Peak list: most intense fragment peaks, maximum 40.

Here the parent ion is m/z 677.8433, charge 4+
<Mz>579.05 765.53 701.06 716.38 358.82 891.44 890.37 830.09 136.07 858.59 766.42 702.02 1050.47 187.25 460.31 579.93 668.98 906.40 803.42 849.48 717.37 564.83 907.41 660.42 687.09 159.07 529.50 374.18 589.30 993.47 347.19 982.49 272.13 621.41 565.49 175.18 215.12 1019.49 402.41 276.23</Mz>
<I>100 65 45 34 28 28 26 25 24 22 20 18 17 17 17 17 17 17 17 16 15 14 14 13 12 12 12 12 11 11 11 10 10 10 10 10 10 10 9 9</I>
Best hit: RRLSYPLGGGVPFEEGSCSPETLTR (confidence 90%)
Modified residues: none
Calculated monoisotopic mass: 2707.3388 Da
Matched intensity: 61%
From protein: WD repeat-containing protein 81 (Wdr81, Q5ND34)
Position in protein: 111-135
Residues the ladder does not order: R1-G10, P12-F13, P20-L23
Explained peaks: b11 2+ = 579.05 | b14 2+ = 765.53 | b13 2+ = 701.06 | y6 = 716.38 | y6 2+ = 358.82 | b15 2+ = 830.09 | imm Y = 136.07 | b16 2+ = 858.59 | y10 = 1050.47 | y8 = 906.40 | y7 = 803.42 | b16-H2O 2+ = 849.48 | y6 isotope = 717.37 | b10 2+ = 529.50 | y9 = 993.47 | b9-H2O = 982.49 | y1 = 175.18 | y7 2+ = 402.41 | y2 = 276.23

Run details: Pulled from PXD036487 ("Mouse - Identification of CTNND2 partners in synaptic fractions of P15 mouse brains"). Sample: Mus musculus. The sample: strain: Swiss; material: brain synaptic membrane fraction; time: postnatal day 15. Proteins were subjected to digestion with trypsin. Peptides were fragmented with HCD and the spectra were recorded on Orbitrap Fusion. The fragment scans are low resolution (about ±0.5 m/z).